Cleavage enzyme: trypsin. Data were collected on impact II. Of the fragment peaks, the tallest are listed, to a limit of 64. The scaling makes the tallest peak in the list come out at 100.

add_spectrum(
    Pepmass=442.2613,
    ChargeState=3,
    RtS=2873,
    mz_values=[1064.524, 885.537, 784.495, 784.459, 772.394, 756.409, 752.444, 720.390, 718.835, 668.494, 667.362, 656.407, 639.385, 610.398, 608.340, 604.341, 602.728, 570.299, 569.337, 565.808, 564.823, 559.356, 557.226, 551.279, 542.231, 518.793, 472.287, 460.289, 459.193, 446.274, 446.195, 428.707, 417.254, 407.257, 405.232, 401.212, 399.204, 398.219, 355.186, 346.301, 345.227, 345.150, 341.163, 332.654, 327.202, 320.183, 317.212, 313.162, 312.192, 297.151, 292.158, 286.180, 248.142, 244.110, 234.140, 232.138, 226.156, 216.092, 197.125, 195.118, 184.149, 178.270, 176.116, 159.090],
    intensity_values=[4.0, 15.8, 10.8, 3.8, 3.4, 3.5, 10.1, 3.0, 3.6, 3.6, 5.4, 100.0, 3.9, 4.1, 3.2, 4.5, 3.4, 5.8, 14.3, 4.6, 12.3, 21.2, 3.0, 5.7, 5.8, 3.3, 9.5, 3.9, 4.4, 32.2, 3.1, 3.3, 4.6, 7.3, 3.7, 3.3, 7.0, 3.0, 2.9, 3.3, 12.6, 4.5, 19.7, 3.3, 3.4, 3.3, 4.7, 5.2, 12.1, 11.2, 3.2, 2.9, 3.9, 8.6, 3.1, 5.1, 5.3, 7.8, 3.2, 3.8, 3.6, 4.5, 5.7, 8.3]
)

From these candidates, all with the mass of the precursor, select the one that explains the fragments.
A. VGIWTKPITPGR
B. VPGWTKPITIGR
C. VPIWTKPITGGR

Candidate B: VPGWTKPITIGR. Number of matched b and y ions: 1 for A, 9 for B and 3 for C.

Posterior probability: 99%
Peaks accounted for: [(656.407, "y6+"), (446.274, "y4+"), (559.356, "y5+"), (885.537, "y8+"), (345.227, "y3+"), (564.823, "y10++"), (784.495, "y7+"), (159.090, "imm W"), (570.299, "int. PGWTK"), (226.156, "a3+"), (232.138, "y2+"), (604.341, "y11-H2O++"), (345.150, "int. GWT"), (639.385, "y6-NH3+"), (327.202, "int. TKP"), (197.125, "b2+")]